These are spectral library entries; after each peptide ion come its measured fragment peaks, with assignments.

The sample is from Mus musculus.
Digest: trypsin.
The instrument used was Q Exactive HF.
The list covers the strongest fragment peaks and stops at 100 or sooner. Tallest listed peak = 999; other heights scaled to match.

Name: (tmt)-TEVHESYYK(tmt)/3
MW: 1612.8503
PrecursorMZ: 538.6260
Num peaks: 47
102.055 37 imm(E)
110.072 999 imm(H)
136.076 144 imm(Y)
166.062 17
173.150 25
176.160 24
186.153 18
188.160 17
199.072 17
209.140 15 int(VH-28)
215.386 15
223.108 30
230.171 237 tag ion
237.135 16 int(VH)
239.114 15 int(HE-28)
249.099 20 int(HE-18)
267.109 20 int(HE)
287.192 17
303.223 21 a1
326.703 23
331.219 74 b1
334.700 89
344.214 24
348.698 119 b4^2+
375.274 13
376.276 205 y1
413.220 39 b5^2+
416.235 15
432.266 96 a2
433.299 18
442.251 22 b2-18
447.731 45 b6-18^2+
456.736 29 b6^2+
459.257 27
460.261 619 b2
531.335 151 a3
548.327 16
558.329 25
559.330 518 b3
668.393 29 a4
696.387 33 b4
702.403 58 y3
789.435 92 y4
918.480 37 y5
919.496 24
920.513 19
922.521 19
Certainty: 0.99

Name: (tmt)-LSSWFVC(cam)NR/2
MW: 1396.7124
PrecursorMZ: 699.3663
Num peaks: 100
100.097 17
100.104 11
101.072 26
110.072 130
112.087 43 imm(R-17)
115.087 18
116.071 20
120.081 172 imm(F)
133.043 63 imm(C(cam))
136.076 81
158.093 48 y1-17
158.137 11
159.092 100 imm(W)
173.150 47
175.119 161 y1
175.157 24
176.160 70
183.149 39
186.153 67
188.160 100
211.144 45
213.087 12
226.119 25
228.134 11
229.166 36
229.186 11
230.171 999 tag ion
238.082 11
247.197 26
248.181 35
255.110 18
272.136 56 y2-17
274.119 27
275.081 23
289.162 26 y2
306.161 11
313.244 20
315.260 101 a1
330.234 92
334.155 26
343.140 48 int(SSW-18)
343.255 116 b1
358.229 153
361.152 33 int(SSW)
366.177 11
372.135 11
376.276 435
383.204 31
401.272 42
402.292 19 a2
407.173 21 int(FVC(cam))
408.276 12
408.775 22
415.139 41
421.187 20 int(SWF)
429.266 121
430.291 47 b2
432.167 59 y3-17
449.194 22 y3
458.287 18
473.330 28
487.308 19
489.324 35 a3
489.361 59
499.308 21 b3-18
499.346 19
508.220 18 int(SSWF)
517.319 115 b3
523.346 71
542.350 60
548.262 11 y4
586.414 353
594.384 52
610.369 25
628.397 16
656.393 95
675.403 81 a4
679.888 100
685.387 22 b4-18
695.331 26 y5
703.400 155 b4
741.451 35
775.465 24
803.461 40
822.473 50 a5
850.468 118 b5
855.491 27
874.499 30
881.410 18 y6
949.535 22 b6
968.436 33 y7
1055.475 74 y8
1168.557 26
1222.572 11
1223.576 24
1225.576 21
1239.593 28
1239.730 11
1240.591 88
1243.600 51
Certainty: 0.99